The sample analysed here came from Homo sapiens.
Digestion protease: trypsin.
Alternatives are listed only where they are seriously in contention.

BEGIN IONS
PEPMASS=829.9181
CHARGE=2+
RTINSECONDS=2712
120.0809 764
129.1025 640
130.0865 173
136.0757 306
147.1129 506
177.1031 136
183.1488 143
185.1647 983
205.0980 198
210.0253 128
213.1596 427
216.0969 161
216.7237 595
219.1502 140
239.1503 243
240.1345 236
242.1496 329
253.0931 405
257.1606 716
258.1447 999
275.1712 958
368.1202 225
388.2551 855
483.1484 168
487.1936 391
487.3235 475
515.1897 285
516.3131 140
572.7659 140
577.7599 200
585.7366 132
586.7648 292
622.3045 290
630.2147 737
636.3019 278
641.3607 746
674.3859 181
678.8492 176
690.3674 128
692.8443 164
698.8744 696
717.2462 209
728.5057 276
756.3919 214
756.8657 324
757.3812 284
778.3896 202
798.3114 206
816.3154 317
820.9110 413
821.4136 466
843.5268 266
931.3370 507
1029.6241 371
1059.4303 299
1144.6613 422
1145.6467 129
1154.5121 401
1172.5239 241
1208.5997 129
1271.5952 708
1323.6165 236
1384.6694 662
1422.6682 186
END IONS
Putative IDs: {"FDDHDSVDKIVIQK": "90%"}
PTMs: none; Molecular formula: C73H115N19O25; Theoretical neutral mass: 1657.8312 Da; Explained intensity: 81%; Bonds covered: 13 of 13; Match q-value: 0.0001
Ion assignments: {"y2-NH3": 258.1447, "int IV-CO": 185.1647, "y2": 275.1712, "y3": 388.2551, "immonium F": 120.0809, "y11^2": 641.3607, "b5": 630.2147, "y2-H2O": 257.1606, "b11": 1271.5952, "y12^2": 698.8744, "b12": 1384.6694, "y1-H2O": 129.1025, "b8": 931.3370, "y1": 147.1129, "y4": 487.3235, "precursor-NH3^2": 821.4136, "int IV": 213.1596, "y10": 1144.6613, "precursor-H2O^2": 820.9110, "int DH": 253.0931, "b10-H2O": 1154.5121, "a4": 487.1936, "y9": 1029.6241, "int IQ": 242.1496, "b13^2": 756.8657, "b7": 816.3154, "b9": 1059.4303, "b10^2": 586.7648, "b4": 515.1897, "b11^2": 636.3019, "y6": 728.5057, "y7": 843.5268, "b10": 1172.5239, "int DDH": 368.1202, "y13^2": 756.3919, "b6": 717.2462, "b7-H2O": 798.3114, "b10-H2O^2": 577.7599, "y1-NH3": 130.0865, "int DDHD": 483.1484, "b12^2": 692.8443, "y12-NH3^2": 690.3674}